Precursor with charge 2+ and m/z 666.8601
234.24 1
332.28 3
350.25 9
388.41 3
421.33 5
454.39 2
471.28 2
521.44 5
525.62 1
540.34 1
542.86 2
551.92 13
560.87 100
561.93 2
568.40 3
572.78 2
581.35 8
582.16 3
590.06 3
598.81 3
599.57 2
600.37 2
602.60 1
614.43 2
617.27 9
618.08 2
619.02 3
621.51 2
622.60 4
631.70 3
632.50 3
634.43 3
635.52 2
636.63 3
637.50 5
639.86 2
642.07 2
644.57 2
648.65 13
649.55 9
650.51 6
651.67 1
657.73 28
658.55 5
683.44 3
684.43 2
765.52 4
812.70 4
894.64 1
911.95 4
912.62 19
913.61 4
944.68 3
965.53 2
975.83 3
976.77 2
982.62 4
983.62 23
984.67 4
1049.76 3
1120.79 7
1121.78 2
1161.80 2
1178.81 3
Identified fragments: 332.28 b3-H2O, 350.25 b3, 421.33 b4, 521.44 y4, 551.92 y9-H2O^2+, 560.87 y9^2+, 568.40 b5, 617.27 y10^2+, 657.73 p-H2O^2+, 683.44 b6, 765.52 y6, 912.62 y7, 983.62 y8, 984.67 y8 isotope, 1049.76 b9, 1120.79 y9, 1121.78 y9 isotope, 1178.81 b10
Interpretation: VIHAFDETK[Label:13C(6)15N(2)]EK[Label:13C(6)15N(2)], 99%
PTMs: a heavy SILAC label on K9 and a heavy SILAC label on K11
Formula: C47[13C]12H93N11[15N]4O19
Mass error: +0.0 ppm
Share of listed intensity explained: 63%
Bond coverage: 9 of 10
Organism: Staphylococcus aureus
Observed mass: 1331.706 Da
Order not shown by the fragments: T8-K9

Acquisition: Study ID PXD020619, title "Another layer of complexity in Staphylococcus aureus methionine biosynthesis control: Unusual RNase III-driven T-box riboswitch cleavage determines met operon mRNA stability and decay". The biological material was derived from Staphylococcus aureus subsp. aureus str. Newman. The protein sample was treated with trypsin for digestion. Fragmentation type: CID. Expect fragment mass errors of up to 0.5 m/z.